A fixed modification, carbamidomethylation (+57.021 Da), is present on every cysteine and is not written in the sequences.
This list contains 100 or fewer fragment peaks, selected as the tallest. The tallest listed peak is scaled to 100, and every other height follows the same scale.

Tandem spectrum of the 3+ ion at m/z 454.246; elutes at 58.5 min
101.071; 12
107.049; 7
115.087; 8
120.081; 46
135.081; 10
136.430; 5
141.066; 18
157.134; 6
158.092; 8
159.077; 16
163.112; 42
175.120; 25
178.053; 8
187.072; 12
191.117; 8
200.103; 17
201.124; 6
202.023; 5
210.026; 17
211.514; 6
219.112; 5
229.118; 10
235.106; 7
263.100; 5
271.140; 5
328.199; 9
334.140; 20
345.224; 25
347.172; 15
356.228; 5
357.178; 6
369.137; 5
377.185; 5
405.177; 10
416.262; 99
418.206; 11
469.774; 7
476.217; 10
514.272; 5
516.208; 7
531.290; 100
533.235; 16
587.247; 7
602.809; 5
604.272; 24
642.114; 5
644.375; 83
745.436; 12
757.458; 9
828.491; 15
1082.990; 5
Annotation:
mz,ion
175.12,y1 +R
345.22,y3 +GL
416.26,y4 +A
531.29,y5 +D
644.38,y6 +L
757.46,y7 +I
828.49,y8 +A
187.07,b2 +AD
334.14,b3 +F
405.18,b4 +A
533.24,b5 +Q
604.27,b6 +A
158.09,y1-NH3
328.20,y3-NH3
469.77,y9-H2O 2+
516.21,b5-NH3
587.25,b6-NH3
159.08,a2
377.19,a4
191.12,int FA-CO
200.10,int AQ
201.12,int LD-CO
219.11,int FA
229.12,int LD
271.14,int AQA
347.17,int FAQ
357.18,int LDAG
418.21,int FAQA
101.07,Imm-Q
120.08,Imm-F
Possible identities:
- ADFAQAILDAGLR (prob. 0.99)
Chemical formula: C60H97N17O19
Bonds covered: 10 of 12
Residues the ladder does not order: A1-D2, G11-L12

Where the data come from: The peptides result from digestion with trypsin. Acquisition details: instrument Q Exactive, fragmentation HCD.